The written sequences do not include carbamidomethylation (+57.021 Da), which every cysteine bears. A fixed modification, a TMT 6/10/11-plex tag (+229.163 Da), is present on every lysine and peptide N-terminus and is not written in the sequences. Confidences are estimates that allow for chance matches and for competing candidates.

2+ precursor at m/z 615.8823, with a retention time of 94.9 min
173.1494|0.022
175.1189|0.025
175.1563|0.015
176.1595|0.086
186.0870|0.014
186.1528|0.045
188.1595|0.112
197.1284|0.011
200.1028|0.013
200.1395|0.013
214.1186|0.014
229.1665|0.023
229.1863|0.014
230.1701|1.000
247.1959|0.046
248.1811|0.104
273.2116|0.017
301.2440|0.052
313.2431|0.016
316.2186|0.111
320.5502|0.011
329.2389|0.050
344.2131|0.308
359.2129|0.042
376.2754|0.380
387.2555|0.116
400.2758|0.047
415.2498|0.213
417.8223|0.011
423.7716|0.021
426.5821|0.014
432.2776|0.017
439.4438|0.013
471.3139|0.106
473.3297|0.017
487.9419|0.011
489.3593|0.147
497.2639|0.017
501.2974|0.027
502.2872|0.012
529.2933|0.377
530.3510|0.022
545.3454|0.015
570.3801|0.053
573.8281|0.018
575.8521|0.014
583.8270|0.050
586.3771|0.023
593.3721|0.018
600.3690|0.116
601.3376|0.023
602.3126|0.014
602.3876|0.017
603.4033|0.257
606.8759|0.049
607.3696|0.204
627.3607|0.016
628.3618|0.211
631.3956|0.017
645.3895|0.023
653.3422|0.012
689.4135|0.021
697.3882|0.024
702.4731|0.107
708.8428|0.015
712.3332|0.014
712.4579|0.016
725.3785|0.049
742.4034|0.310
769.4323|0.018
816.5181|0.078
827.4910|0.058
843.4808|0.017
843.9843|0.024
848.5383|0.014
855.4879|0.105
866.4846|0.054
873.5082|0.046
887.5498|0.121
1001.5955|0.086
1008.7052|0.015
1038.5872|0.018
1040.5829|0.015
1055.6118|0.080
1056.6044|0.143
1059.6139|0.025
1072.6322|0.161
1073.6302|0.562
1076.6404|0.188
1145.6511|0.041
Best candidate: NANVNLK (confidence 0.99)
Modifications: only the fixed ones; Error: +0.2 ppm; Explained intensity: 60%; Backbone bonds with an ion: 6 of 6; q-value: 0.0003; Taxon: Homo sapiens; Residues the ladder does not order: none
Ions assigned:
- int. AN, 186.0870
- int. NV, 214.1186
- whole tag, 230.1701
- a1, 316.2186
- b1, 344.2131
- y1, 376.2754
- a2, 387.2555
- b2, 415.2498
- y2, 489.3593
- a3, 501.2974
- b3, 529.2933
- y3-NH3, 586.3771
- a4, 600.3690
- y3, 603.4033
- prec-H2O++, 606.8759
- prec-NH3++, 607.3696
- b4, 628.3618
- y4, 702.4731
- b5-NH3, 725.3785
- b5, 742.4034
- y5, 816.5181
- a6, 827.4910
- b6, 855.4879
- y6, 887.5498

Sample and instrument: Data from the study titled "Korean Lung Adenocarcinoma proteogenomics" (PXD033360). In terms of species, the sample is from Homo sapiens. Protein cleavage by trypsin. How were the spectra acquired? On Q Exactive, using HCD.